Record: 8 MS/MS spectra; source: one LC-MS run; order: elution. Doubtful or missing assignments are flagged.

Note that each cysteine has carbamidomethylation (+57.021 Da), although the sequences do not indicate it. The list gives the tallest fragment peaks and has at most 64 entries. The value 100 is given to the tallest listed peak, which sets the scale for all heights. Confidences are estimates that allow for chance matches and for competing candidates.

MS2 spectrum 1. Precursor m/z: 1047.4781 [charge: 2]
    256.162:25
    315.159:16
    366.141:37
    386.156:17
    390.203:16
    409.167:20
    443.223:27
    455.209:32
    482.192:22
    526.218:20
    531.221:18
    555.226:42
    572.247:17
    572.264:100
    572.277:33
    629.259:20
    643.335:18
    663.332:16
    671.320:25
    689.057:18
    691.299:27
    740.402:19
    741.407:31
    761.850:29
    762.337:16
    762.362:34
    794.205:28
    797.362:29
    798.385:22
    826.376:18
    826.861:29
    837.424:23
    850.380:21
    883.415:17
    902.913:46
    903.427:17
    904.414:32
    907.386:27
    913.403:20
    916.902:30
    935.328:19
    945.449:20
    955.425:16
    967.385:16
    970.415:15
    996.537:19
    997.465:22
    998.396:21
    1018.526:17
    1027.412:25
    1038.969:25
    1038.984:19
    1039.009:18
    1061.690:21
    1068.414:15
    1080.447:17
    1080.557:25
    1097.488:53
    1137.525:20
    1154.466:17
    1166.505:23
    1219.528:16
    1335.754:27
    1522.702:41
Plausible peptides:
1) SVQQEPQN(+0.98)GGAPCPPLEER - 40%
2) another sequence or form - 60%
Ion assignments: 572.264 b5, 1097.488 b11, 1522.702 y14, 761.850 y14++, 443.223 b4, 1038.969 precursor-NH3++, 997.465 y8, 740.402 y6, 643.335 y5, 826.376 y15++, 1080.447 b11-NH3, 883.415 y7-NH3

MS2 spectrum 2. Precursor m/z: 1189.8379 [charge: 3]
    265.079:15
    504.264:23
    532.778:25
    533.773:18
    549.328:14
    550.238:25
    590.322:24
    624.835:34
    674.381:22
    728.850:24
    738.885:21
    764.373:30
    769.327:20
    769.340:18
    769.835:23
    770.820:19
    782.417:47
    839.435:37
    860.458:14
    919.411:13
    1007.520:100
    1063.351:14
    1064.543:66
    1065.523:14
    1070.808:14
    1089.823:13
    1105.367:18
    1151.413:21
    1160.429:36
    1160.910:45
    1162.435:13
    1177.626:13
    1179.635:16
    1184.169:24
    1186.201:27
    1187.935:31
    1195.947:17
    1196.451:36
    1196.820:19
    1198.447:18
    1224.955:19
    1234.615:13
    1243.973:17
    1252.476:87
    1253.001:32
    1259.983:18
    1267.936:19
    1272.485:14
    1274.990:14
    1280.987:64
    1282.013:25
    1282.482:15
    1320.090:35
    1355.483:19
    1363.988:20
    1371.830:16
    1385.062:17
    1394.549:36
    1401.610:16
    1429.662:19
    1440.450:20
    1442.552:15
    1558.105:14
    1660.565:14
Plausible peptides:
1) DDESCPDLPHSCSCSETNEVALGPAGPP(+15.99)GGP(+15.99)GLR - 35%
2) another sequence or form - 65%
Ion assignments: 1007.520 y11, 1252.476 b22++, 1064.543 y12, 1280.987 b23++, 782.417 y8, 839.435 y9, 1196.451 b21++ iso1, 1160.429 b20++, 624.835 y14++, 532.778 y12++, 1184.169 precursor-NH3+++, 504.264 y11++, 674.381 y15++, 1151.413 b20-H2O++, 738.885 y16++, 1195.947 b21++, 1243.973 b22-NH3++, 1660.565 b14, 1272.485 b23-NH3++, 1177.626 y13

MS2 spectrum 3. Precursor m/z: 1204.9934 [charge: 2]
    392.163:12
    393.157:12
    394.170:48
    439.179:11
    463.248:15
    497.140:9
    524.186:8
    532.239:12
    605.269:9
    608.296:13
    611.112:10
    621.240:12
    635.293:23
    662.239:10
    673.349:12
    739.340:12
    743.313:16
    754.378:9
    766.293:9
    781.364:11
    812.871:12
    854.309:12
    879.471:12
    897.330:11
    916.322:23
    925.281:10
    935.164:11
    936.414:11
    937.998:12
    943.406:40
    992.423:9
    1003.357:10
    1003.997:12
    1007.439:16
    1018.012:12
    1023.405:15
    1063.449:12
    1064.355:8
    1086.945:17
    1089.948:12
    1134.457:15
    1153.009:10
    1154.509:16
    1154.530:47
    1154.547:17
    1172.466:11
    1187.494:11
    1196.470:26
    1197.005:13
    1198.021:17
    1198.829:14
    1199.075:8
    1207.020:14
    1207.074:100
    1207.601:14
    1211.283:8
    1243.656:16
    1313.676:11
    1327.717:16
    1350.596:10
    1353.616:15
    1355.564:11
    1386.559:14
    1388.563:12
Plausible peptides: no reliable match

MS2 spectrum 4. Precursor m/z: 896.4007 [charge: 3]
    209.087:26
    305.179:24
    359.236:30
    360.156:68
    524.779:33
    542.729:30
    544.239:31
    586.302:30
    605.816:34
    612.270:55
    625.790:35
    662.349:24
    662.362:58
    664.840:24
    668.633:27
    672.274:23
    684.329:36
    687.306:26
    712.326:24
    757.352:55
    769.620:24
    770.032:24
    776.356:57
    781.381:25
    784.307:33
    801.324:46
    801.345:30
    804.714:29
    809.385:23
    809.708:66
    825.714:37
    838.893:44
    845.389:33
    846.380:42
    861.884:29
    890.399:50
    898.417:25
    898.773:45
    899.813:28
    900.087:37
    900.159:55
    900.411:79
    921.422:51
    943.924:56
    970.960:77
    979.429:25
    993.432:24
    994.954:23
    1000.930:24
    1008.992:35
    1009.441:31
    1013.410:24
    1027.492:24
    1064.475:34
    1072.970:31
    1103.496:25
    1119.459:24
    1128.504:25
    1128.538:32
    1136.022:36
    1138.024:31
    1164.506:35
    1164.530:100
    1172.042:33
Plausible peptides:
1) MEVGPTMVGDEQSDPELMQHLGASK isolated at M+1 - 30%
2) another sequence or form - 70%
Ion assignments: 970.960 y18++, 360.156 b3, 776.356 y22+++, 921.422 y17++, 890.399 precursor-NH3+++, 605.816 y11++, 845.389 b8, 305.179 y3, 809.385 y23+++

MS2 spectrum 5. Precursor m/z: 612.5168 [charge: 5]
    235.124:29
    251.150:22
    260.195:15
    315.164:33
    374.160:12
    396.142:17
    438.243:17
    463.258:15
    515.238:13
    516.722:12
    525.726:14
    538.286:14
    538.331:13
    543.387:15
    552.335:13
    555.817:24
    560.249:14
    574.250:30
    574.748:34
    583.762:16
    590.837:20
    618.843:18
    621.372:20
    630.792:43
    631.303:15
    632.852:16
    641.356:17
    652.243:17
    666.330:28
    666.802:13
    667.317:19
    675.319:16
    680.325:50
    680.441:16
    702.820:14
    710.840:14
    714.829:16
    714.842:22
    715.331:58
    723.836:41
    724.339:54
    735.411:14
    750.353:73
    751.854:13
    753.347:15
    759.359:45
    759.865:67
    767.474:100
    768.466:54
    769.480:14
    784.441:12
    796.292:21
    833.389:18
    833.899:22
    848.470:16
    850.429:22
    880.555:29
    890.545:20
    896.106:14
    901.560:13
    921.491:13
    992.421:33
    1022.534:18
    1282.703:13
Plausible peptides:
1) PHCGEAGSITHLVSAFLTADNISHGLLLK - 99%
Mass error: -7.5 ppm
Order taken from the database: P1-A6, G7-S8, I9-H11, F16-L17, A19-N21, G25-L26, L28-K29
Ion assignments: 767.474 y7, 750.353 b15-H2O++, 759.865 b15++ iso1, 724.339 b14++ iso1, 680.325 b13++, 759.359 b15++, 630.792 b12++, 723.836 b14++, 574.748 b11++ iso1, 315.164 int. NIS, 992.421 b10-H2O, 574.250 b11++, 880.555 y8, 714.842 b14-H2O++, 796.292 b8, 590.837 y11++, 641.356 y12++, 652.243 b6, 632.852 y12-NH3++, 680.441 y6, 260.195 y2, 543.387 y5, 896.106 b26+++

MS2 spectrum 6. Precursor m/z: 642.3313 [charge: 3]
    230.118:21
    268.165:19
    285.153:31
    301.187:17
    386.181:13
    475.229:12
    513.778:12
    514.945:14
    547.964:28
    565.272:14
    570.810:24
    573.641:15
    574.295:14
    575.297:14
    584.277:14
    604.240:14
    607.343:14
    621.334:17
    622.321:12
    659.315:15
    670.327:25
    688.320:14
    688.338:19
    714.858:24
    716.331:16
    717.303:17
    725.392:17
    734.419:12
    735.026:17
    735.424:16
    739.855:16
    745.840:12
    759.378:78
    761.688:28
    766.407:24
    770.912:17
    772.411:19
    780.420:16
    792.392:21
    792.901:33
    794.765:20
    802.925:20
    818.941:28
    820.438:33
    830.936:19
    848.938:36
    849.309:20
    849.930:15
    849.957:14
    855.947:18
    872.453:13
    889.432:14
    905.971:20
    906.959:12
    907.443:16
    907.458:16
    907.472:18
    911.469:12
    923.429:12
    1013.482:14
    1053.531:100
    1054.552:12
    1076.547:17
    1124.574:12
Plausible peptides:
1) IDLGVHVDGFIANVAHTF - 99%
Mass error: -6.3 ppm
Order taken from the database: I1-D2, G4-V7, G9-F10, A15-F18
Ion assignments: 1053.531 b10, 759.378 y7, 848.938 y16++, 792.901 y15++ iso1, 285.153 int. ANV, 670.327 y6-H2O, 792.392 y15++, 688.338 y6, 1076.547 y10, 574.295 y5, 872.453 y8, 386.181 y3-H2O, 734.419 b7, 475.229 y4

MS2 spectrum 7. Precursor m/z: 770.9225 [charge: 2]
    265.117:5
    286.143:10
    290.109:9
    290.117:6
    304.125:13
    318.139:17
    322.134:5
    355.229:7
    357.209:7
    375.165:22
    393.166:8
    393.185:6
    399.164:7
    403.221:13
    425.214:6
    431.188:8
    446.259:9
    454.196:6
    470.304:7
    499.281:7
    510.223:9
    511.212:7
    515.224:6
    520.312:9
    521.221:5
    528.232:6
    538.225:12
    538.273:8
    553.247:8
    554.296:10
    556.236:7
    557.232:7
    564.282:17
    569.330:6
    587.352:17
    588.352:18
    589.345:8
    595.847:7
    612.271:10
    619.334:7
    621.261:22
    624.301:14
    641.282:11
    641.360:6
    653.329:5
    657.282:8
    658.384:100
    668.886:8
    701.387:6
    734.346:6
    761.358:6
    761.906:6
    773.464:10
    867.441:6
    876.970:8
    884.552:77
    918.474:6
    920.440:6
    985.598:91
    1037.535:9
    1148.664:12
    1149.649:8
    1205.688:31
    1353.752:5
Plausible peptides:
1) STFGYTLLAAIVER - 90%
Mass error: +0.5 ppm
Order taken from the database: S1-F3, A10-R14
Ion assignments: 658.384 y6, 985.598 y9, 884.552 y8, 1205.688 y11, 375.165 b4-H2O, 318.139 b3-H2O, 587.352 y5, 538.225 b5-H2O, 1148.664 y10, 657.282 b6, 556.236 b5, 499.281 y4-NH3, 761.906 precursor-H2O++, 569.330 y5-H2O, 641.360 y6-NH3, 265.117 int. YT

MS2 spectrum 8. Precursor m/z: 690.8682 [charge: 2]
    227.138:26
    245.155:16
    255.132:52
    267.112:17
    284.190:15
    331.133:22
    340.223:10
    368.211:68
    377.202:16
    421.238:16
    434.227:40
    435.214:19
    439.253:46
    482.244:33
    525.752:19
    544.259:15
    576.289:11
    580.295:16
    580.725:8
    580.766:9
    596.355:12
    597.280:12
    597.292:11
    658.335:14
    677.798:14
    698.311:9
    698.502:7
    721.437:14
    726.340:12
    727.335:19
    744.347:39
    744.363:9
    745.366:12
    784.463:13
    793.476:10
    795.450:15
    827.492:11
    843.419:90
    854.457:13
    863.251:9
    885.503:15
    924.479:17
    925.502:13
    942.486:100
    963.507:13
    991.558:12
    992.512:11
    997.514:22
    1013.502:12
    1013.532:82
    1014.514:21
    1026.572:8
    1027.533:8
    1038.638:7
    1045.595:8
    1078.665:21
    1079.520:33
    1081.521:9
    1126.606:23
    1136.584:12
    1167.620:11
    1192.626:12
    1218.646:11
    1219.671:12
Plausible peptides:
1) (+26.02)-DLLAVVFYGTEK - 90%
Mass error: -8.6 ppm
Order taken from the database: D1-L2, T10-K12
Ion assignments: 942.486 y8, 843.419 y7, 1013.532 y9, 368.211 b3, 255.132 b2, 439.253 b4, 434.227 y4, 227.138 a2, 1126.606 y10, 727.335 y6-NH3, 924.479 y8-H2O, 421.238 b4-H2O, 377.202 y3, 784.463 b7, 726.340 y6-H2O, 597.292 y5, 340.223 a3, 744.363 y6

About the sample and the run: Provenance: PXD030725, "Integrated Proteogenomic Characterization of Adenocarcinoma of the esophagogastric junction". Origin (species): Homo sapiens. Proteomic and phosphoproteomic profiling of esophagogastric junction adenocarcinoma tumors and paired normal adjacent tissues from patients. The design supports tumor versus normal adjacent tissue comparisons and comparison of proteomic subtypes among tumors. Recorded for this sample: material: esophagogastric junction tissue. Digest: trypsin. Acquisition instrument: autoflex.